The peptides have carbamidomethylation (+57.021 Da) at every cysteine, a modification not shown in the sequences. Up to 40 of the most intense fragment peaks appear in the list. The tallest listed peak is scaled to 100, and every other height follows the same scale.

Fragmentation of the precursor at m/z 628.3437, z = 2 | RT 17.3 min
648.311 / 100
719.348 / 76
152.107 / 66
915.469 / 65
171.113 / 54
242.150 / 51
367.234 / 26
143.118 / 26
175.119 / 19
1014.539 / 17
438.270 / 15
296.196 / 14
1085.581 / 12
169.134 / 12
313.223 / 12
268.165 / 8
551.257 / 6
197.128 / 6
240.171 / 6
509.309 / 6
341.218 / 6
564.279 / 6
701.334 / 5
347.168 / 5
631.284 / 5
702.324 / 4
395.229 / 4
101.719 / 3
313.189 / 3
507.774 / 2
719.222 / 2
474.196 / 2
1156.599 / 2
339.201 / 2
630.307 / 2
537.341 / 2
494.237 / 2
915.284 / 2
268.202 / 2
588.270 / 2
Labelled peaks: 175.12 = y1; 347.17 = y3; 494.24 = y4; 551.26 = y5; 648.31 = y6; 719.35 = y7; 915.47 = y8; 1014.54 = y9; 507.77 = y9(2+); 1085.58 = y10; 171.11 = b2; 242.15 = b3; 341.22 = b4; 537.34 = b5; 630.31 = y6-H2O; 631.28 = y6-NH3; 701.33 = y7-H2O; 702.32 = y7-NH3; 143.12 = a2; 313.22 = a4; 240.17 = K[Crotonyl]A-CO internal; 268.17 = K[Crotonyl]A internal; 268.20 = VK[Crotonyl]-CO internal; 296.20 = VK[Crotonyl] internal; 367.23 = AVK[Crotonyl] internal; 438.27 = AAVK[Crotonyl] internal; 474.20 = PGFGD internal
Peptide matches:
1. VAAVK[Crotonyl]APGFGDR: 99%
Chemical formula: C57H90N16O16; Calculated mass: 1254.6721 Da; Bond coverage: 9 of 11; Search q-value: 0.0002; Taxon: Escherichia coli; Measured neutral mass: 1254.673 Da; Order taken from the database: V1-A2, G10-D11

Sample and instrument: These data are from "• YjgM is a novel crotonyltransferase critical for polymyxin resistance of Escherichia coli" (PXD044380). The sample was obtained from Escherichia coli. Sample conditions: material: whole-cell protein; genotype: wild type; extract: crotonyl-lysine peptide enrichment. The peptides come from proteins digested with trypsin. Acquisition: HCD on Q Exactive.